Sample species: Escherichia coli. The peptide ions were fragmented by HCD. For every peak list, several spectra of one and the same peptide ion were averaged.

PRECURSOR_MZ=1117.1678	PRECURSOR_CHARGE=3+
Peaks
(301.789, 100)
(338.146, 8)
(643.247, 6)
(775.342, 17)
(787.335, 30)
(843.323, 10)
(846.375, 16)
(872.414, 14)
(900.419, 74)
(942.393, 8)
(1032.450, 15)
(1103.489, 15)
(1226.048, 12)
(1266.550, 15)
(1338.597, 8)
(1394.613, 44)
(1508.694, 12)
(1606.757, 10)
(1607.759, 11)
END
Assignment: AHEGSTGFIPAGMDGN(+0.98)AEVIGAYAWAHEMSSGK - 0.90
PTMs: deamidation on N16
Theoretical neutral mass: 3348.4816 Da
Matched intensity: 63%
Order not shown by the fragments: A1-E3, G4-F8, P10-E18, V19-I20, G21-A22, H27-K33
Peak assignments: 338.146 (b_3), 775.342 (y_7), 787.335 (b_8), 846.375 (y_8), 872.414 (a_9), 900.419 (b_9), 1032.450 (y_9), 1103.489 (y_10), 1266.550 (y_11), 1394.613 (y_13), 1606.757 (y_15), 1607.759 (y_15 isotope)